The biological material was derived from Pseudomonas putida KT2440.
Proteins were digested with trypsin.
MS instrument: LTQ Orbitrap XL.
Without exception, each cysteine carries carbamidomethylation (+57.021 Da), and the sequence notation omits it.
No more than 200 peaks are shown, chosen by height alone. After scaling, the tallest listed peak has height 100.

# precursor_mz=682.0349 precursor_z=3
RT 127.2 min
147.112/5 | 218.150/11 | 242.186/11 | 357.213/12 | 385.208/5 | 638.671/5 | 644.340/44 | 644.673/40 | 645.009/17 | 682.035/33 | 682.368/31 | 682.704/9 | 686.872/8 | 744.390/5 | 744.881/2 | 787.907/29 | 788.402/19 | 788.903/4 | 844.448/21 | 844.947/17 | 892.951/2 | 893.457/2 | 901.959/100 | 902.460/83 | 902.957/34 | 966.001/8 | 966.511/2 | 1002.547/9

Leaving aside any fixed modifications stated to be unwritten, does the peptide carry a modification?
No, nothing to report.

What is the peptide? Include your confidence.
IKDLSDEQIETLRGEVAK
ID confidence: confident, 99%

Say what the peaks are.
y(1) (147.112), y(2) (218.150), b(2) (242.186), b(3) (357.213), y(17)^3+ (644.340), y(17)^3+ isotope (644.673), y(17)^3+ 2nd isotope (645.009), prec^3+ (682.035), prec^3+ isotope (682.368), prec^3+ 2nd isotope (682.704), y(12)^2+ (686.872), y(13)^2+ (744.390), y(14)^2+ (787.907), y(14)^2+ isotope (788.402), y(14)^2+ 2nd isotope (788.903), y(15)^2+ (844.448), y(15)^2+ isotope (844.947), y(16)-H2O^2+ (892.951), y(16)-H2O^2+ isotope (893.457), y(16)^2+ (901.959), y(16)^2+ isotope (902.460), y(16)^2+ 2nd isotope (902.957), y(17)^2+ (966.001), y(17)^2+ isotope (966.511), y(9) (1002.547)